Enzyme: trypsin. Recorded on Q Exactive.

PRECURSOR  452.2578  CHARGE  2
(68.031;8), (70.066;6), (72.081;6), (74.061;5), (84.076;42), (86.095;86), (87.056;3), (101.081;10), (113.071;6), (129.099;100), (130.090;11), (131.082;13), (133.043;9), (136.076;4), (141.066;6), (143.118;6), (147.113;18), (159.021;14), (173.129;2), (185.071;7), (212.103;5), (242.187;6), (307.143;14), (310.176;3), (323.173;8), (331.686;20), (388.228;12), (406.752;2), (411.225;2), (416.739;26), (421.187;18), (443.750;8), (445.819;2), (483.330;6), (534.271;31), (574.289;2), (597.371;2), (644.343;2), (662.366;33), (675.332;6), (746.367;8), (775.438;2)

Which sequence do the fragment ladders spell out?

The neutral mass is 902.501 Da for the 2+ precursor at m/z 452.2578.

We read the y series from the C-terminus, starting from water plus a proton (19.018):
y1 147.113: +128.095 = K
y2 307.143: +160.030 = C(+57.02)
y3 421.187: +114.044 = N
y4 534.271: +113.084 = L/I
y5 662.366: +128.095 = K
Gap between the last y ion and the whole peptide (MH+): 241.14 = a gap that could be L/I + Q

In the b series, reading runs from the N-terminus and begins at a proton (1.007):
b ion 483.330: +482.323 = residues not identified by this step
b ion 597.371: +114.041 = N
Last b ion to MH+ minus water: 288.13 = a gap that could be C(+57.02) + K

These steps get as far as [241.14]KLNC[Carbamidomethyl]K, leaving the gaps open. L = Leu or Ile.

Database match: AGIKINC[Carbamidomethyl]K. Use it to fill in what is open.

AGI weighs 241.143, for the gap of 241.14.
Its calculated mass is 902.501 Da, and the precursor gives 902.501.

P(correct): 99%
Fragment ions:
86.095,Imm-L/I
87.056,Imm-N
133.043,Imm-C(cam)
147.113,y1
242.187,int IK
307.143,y2
323.173,y5-NH3++
331.686,y5++
388.228,y6++
416.739,y7++
421.187,y3
483.330,b5
534.271,y4
597.371,b6
662.366,y5